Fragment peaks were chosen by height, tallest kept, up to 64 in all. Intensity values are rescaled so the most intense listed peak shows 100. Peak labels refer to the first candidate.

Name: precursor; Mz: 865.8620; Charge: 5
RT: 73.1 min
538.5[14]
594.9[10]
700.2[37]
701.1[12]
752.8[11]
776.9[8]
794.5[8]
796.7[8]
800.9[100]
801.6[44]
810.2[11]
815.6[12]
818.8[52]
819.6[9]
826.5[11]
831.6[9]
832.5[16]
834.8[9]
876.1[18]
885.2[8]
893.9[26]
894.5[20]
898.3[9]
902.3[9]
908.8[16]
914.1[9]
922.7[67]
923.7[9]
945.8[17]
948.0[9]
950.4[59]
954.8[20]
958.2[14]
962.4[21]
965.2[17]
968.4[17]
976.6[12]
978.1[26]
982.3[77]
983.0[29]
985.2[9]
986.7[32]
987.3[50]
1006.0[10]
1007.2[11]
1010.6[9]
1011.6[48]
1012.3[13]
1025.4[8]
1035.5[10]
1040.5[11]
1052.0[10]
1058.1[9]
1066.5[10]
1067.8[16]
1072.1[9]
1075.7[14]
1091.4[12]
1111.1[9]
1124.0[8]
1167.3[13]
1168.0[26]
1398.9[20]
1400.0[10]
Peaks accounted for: 1075.7 = y10, 538.5 = y10^2+, 1398.9 = y13, 700.2 = y13^2+, 908.8 = y25^3+, 1067.8 = y29^3+, 826.5 = b8, 801.6 = b16-H3PO4^2+, 1400.0 = y13 M+1
Top hit: VALVEQDAPMAPGRS[Phospho]PLATTVMDFIHVPILPLNHALLAAR 0.25; else none of these 0.75

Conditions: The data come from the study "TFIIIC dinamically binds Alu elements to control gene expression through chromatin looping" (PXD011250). Sample organism: Homo sapiens. Conditions of this sample: extract: chromatin immunoprecipitation, on-bead tryptic digest. Proteolytic enzyme: trypsin. Data were collected with CID fragmentation on LTQ Orbitrap Velos. Fragments were measured at unit resolution, so match them within 0.5 m/z.